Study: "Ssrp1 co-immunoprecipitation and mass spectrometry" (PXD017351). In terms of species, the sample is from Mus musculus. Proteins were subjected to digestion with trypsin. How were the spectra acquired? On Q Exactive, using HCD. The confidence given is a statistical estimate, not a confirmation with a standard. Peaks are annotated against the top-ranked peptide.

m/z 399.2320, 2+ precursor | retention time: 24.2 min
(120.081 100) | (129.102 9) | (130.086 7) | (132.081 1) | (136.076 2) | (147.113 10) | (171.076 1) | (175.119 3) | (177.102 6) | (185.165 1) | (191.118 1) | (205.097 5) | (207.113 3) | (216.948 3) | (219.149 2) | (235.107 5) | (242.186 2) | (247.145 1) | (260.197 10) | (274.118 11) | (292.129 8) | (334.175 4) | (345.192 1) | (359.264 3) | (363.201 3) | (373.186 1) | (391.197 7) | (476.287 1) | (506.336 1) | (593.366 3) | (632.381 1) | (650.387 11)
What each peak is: y1 +K at 147.113, y2 +L at 260.197, y3 +V at 359.264, y4 +F at 506.336, y5 +S at 593.366, y6 +G at 650.387, b2 +FG at 205.097, b3 +S at 292.129, y1-18 at 129.102, y1-17 at 130.086, y2-18 at 242.186, y6-18 at 632.381, b3-18 at 274.118, a2 at 177.102, int. SF-28 at 207.113, int. FV-28 at 219.149, int. SF at 235.107, int. FV at 247.145, int. SFV at 334.175, int. GSFV at 391.197, immonium F at 120.081
Hits:
* FGSFVLK 99%
PTMs: none
Monoisotopic mass: 796.4483 Da
Precursor mass error: +1.4 ppm
Source protein: Uridine 5'-monophosphate synthase (Umps, P13439)
Precursor neutral mass: 796.449 Da
Order taken from the database: none